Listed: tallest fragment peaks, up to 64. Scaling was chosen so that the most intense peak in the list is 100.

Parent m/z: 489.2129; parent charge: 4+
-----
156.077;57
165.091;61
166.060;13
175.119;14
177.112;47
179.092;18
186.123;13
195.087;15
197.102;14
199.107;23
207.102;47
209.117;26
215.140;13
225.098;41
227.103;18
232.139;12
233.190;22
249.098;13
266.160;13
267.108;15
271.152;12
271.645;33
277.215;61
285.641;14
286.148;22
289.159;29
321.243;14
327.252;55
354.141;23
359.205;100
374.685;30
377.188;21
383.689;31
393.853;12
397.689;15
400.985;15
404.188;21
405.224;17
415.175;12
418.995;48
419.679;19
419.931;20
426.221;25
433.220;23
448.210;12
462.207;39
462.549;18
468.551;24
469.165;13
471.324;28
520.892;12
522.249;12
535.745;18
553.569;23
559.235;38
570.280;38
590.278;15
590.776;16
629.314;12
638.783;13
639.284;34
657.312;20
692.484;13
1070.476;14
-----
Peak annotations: 215.140 [y2-64], 285.641 [b4^2], 286.148 [b2], 354.141 [internal SHE], 397.689 [b6^2], 405.224 [a3], 433.220 [b3], 462.207 [b7^2], 469.165 [internal SHED], 520.892 [b12^3], 535.745 [b8^2], 559.235 [b13^3], 570.280 [b4], 629.314 [a5], 638.783 [b10-18^2], 639.284 [b10-17^2], 657.312 [b5], 1070.476 [b8]
Interpretation: REFHSHEFHSHEDM[Oxidation]L
Confidence in the match: fairly high, 95%
Chemical formula: C84H116N26O27S | Mass error: +0.1 ppm | Share of listed intensity explained: 24% | Bonds covered: 9 of 14 | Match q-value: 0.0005 | From protein: Osteopontin (SPP1, P10451) | Location: 271-285 | Protein's organism: Homo sapiens | Measured neutral mass: 1952.822 Da

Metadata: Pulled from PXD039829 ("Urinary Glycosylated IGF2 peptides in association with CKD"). The sample was obtained from Homo sapiens. Conditions of this sample: material: urine; method: CE-MS/MS, Orbitrap Velos, positive mode, HCD. The peptides were not produced by a protease digestion step.